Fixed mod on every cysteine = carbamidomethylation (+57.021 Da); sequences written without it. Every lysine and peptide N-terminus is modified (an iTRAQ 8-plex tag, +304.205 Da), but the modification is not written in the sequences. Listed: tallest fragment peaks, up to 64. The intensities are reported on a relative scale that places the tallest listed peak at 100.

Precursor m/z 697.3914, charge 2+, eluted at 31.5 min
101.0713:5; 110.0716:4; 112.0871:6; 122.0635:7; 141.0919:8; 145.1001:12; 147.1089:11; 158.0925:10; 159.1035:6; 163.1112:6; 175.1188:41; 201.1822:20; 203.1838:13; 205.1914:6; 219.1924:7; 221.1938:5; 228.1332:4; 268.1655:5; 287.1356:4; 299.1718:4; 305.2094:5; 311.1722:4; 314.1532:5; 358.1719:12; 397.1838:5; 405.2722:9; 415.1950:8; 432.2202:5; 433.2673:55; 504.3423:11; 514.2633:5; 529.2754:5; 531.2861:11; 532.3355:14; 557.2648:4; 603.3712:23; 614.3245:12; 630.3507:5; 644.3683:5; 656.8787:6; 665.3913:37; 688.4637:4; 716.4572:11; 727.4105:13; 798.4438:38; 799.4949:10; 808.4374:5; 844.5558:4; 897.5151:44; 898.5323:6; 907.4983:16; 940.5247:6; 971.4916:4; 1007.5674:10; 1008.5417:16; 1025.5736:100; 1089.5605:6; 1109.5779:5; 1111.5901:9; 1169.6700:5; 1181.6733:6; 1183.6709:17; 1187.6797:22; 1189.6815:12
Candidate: QVALM[Oxidation]VQER, very high
Modifications: oxidation on M5
Chemical formula: C52[13C]7H104N17[15N]O18S
Share of listed intensity explained: 48%
Cleavages seen: 7 of 8
Residues whose order the peaks leave open: Q7-E8
Interpreted peaks: 175.12 (y1 +R); 432.22 (y3 +QE); 531.29 (y4 +V); 433.27 (b1 +Q); 532.34 (b2 +V); 603.37 (b3 +A); 716.46 (b4 +L); 158.09 (y1-NH3); 287.14 (y2-NH3); 415.20 (y3-NH3); 514.26 (y4-NH3); 614.32 (y5-CH4SO); 727.41 (y6-CH4SO); 798.44 (y7-CH4SO); 897.52 (y8-CH4SO); 799.49 (b5-CH4SO); 405.27 (a1); 504.34 (a2); 688.46 (a4); 665.39 (parent-CH4SO++); 101.07 (imm Q); 112.09 (imm R-NH3); 305.21 (cleaved tag)

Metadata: Sample from Capra hircus. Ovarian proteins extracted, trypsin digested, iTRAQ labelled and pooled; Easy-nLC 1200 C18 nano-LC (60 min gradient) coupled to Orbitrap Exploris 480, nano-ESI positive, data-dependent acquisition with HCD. Conditions of this sample: strain: Anhui white goat; material: ovary; itraq mix: prepubertal and pubertal ovaries. Proteins were digested with trypsin.